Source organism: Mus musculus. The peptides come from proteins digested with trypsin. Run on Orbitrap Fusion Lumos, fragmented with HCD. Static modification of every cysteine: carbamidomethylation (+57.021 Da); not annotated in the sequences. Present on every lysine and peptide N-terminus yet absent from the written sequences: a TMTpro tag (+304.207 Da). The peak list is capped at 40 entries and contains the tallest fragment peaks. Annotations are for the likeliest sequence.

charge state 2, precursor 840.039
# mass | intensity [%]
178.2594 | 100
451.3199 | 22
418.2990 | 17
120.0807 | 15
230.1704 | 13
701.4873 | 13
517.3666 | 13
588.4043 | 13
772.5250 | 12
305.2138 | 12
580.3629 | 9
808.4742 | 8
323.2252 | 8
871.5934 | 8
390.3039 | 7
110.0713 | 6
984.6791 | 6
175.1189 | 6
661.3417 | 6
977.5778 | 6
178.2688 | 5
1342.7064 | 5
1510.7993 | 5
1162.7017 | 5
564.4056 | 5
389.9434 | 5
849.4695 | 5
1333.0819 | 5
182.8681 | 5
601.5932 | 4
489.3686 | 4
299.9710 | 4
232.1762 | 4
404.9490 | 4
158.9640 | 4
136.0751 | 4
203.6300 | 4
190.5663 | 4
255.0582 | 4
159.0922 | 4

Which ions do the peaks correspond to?
tag ion (305.2138); a1 (390.3039); b1 (418.2990); y1 (451.3199); a2 (489.3686); b2 (517.3666); y2 (580.3629); b3 (588.4043); b4 (701.4873); b5 (772.5250); y4 (808.4742); b6 (871.5934); b7 (984.6791); y8 (1162.7017)

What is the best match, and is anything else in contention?
LVAIAVIDEK
Confidence in the match: almost certain

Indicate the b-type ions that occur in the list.
b1, b2, b3, b4, b5, b6 and b7.